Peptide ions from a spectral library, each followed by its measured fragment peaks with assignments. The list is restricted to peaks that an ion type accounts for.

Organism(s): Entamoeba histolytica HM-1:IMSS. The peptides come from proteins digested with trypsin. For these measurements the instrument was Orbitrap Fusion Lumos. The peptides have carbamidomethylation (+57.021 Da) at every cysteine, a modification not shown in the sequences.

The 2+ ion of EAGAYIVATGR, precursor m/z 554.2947
129.0658	0.06 internal AG
136.0756	0.41 imm. Y
173.0919	0.30 a2
175.1188	0.15 y1
183.0763	0.24 b2-H2O
201.0870	0.11 b2
232.1403	0.06 y2
240.0979	0.06 b3-H2O
258.1083	0.15 b3
292.1291	0.08 internal GAY
311.1348	0.42 b4-H2O
316.1615	0.06 y3-NH3
329.1453	0.08 b4
333.1881	0.11 y3
404.2250	0.46 y4
474.1985	0.15 b5-H2O
503.2933	1.00 y5
616.3770	0.84 y6
779.4396	0.72 y7
850.4758	0.12 y8
907.4979	0.46 y9
Est. probability: 99%

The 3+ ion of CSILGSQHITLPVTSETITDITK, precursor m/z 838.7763
197.1285	0.35 internal PV
220.0752	0.31 a2
230.0595	0.28 b2-H2O
248.0701	0.58 b2
248.1608	0.23 y2
298.1765	0.22 internal PVT
343.1436	0.70 b3-H2O
361.1544	0.61 b3
361.2448	0.15 y3
476.2740	0.14 y4
540.2689	0.27 b10-H2O++
549.2746	0.13 b10++
577.3191	0.34 y5
652.8505	0.21 y12++
690.4033	0.19 y6
791.4518	0.38 y7
883.4075	0.18 b8
920.4940	0.21 y8
996.4973	0.17 b9
1007.5267	0.52 y9
1079.5286	0.21 b10-H2O
1097.5398	0.28 b10
1108.5724	0.84 y10
1192.6157	0.31 b11-H2O
1207.6400	0.16 y11
1210.6259	0.43 b11
1304.6937	1.00 y12
1518.8267	0.28 y14
Est. probability: 99%

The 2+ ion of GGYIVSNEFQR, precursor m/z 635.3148
136.0756	1.00 imm. Y
175.1189	0.15 y1
185.1649	0.08 internal IV-CO
213.1599	0.03 internal IV
249.1599	0.10 internal YI-CO
250.1192	0.02 a3
277.1546	0.03 internal YI
278.1135	0.54 b3
286.1515	0.03 y2-NH3
303.1777	0.03 y2
363.2027	0.15 a4
391.1978	0.13 b4
433.2197	0.03 y3-NH3
450.2464	0.08 y3
579.2892	0.05 y4
693.3306	0.12 y5
762.3504	0.02 y6-H2O
763.3392	0.03 y6-NH3
780.3627	0.85 y6
861.4227	0.03 y7-H2O
862.4097	0.05 y7-NH3
879.4309	0.95 y7
992.5151	0.19 y8
Est. probability: 99%